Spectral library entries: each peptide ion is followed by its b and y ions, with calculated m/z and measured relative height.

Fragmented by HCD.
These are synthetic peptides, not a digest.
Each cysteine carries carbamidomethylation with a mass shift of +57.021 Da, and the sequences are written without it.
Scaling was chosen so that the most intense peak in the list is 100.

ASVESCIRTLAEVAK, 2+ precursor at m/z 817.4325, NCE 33
147.11 74 (y1); 159.08 9 (b2); 218.15 80 (y2); 317.22 39 (y3);
446.26 10 (y4); 517.30 8 (y5); 624.34 14 (y11(2+)); 659.33 37 (b12(2+));
738.40 10 (y13(2+)); 1004.48 11 (b9); 1117.57 9 (b10); 1188.60 10 (b11);
1247.68 10 (y11); 1317.65 100 (b12); 1376.72 9 (y12); 1416.72 36 (b13);
1487.75 26 (b14)

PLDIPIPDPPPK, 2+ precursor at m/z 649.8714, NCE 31
147.11 9 (y1); 211.14 12 (b2); 244.17 6 (y2); 326.17 55 (b3);
341.22 10 (y3); 438.27 100 (y4); 439.26 25 (b4); 536.31 5 (b5);
860.49 29 (y8); 861.47 17 (b8); 973.57 3 (y9); 1088.60 4 (y10);
1152.63 2 (b11)

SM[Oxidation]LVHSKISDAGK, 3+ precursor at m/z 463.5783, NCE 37
147.11 61 (y1); 204.13 61 (y2); 235.07 59 (b2); 275.17 100 (y3);
348.16 24 (b3); 390.20 23 (y4); 471.75 75 (y9(2+)); 477.23 75 (y5);
521.29 17 (y10(2+)); 577.83 13 (y11(2+)); 590.31 55 (y6); 718.41 22 (y7);
805.44 56 (y8); 942.50 22 (y9)